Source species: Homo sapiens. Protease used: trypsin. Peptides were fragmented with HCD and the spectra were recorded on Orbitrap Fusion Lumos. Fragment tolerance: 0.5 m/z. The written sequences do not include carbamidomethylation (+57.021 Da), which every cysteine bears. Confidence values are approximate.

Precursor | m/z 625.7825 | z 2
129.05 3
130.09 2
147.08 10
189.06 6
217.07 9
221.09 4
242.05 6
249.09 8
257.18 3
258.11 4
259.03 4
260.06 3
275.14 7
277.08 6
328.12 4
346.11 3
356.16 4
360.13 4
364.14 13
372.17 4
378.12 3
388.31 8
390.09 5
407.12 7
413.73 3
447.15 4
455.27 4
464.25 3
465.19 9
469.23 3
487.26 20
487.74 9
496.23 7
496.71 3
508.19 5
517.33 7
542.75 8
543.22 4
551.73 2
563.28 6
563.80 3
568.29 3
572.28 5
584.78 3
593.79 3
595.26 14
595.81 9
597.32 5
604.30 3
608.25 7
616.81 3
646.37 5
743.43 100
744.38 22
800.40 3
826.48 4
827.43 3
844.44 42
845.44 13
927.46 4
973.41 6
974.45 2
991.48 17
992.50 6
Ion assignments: 147.08 = y1, 275.14 = y2, 388.31 = y3, 517.33 = y4, 646.37 = y5, 743.43 = y6, 372.17 = y6++, 844.44 = y7, 991.48 = y8, 496.23 = y8++, 407.12 = b3, 508.19 = b4, 257.18 = y2-H2O, 258.11 = y2-NH3, 826.48 = y7-H2O, 973.41 = y8-H2O, 487.26 = y8-H2O++, 242.05 = b2-H2O, 616.81 = precursor-H2O++, 744.38 = y6 isotope, 845.44 = y7 isotope, 992.50 = y8 isotope
Shortlist:
- [Carbamyl]-SEM[Oxidation]TPEELQK [65%]